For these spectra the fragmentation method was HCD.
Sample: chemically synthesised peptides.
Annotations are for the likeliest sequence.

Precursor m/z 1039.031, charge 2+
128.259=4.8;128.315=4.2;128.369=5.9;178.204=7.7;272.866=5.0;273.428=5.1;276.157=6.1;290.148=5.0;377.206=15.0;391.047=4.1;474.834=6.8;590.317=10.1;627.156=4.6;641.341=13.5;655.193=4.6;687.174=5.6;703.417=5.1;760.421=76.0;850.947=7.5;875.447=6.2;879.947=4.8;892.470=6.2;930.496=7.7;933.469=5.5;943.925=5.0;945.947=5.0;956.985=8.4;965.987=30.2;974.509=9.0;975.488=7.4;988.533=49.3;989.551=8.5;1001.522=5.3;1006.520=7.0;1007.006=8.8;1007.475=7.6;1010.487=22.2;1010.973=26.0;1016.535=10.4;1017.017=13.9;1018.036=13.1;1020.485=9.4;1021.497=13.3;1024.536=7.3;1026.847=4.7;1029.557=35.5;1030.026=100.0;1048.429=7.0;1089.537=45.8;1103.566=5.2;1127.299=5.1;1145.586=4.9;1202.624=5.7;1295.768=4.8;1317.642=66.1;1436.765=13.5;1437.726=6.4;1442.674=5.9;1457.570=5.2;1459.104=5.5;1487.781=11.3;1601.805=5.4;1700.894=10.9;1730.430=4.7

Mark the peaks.
| m/z | ion |
|---|---|
| 276.157 | y2 |
| 377.206 | y3 |
| 590.317 | y5 |
| 641.341 | b7 |
| 760.421 | y7 |
| 850.947 | b17²⁺ |
| 875.447 | y8 |
| 892.470 | b18-H2O²⁺ |
| 956.985 | b19-H2O²⁺ |
| 965.987 | b19²⁺ |
| 974.509 | b10 |
| 988.533 | y9 |
| 1030.026 | precursor-H2O²⁺ |
| 1089.537 | b11 |
| 1103.566 | y10 |
| 1202.624 | b12 |
| 1317.642 | b13 |
| 1487.781 | b15 |
| 1601.805 | b16 |
| 1700.894 | b17 |

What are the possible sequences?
{"AGRVGAEGYLDLDGINVTEK": 0.99}

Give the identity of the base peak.
It is precursor-H2O²⁺ at m/z 1030.026: the whole peptide after loss of water.

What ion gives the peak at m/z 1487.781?
The ion at m/z 1487.781 is b15, corresponding to the first 15 residues (AGRVGAEGYLDLDGI), charge 1+.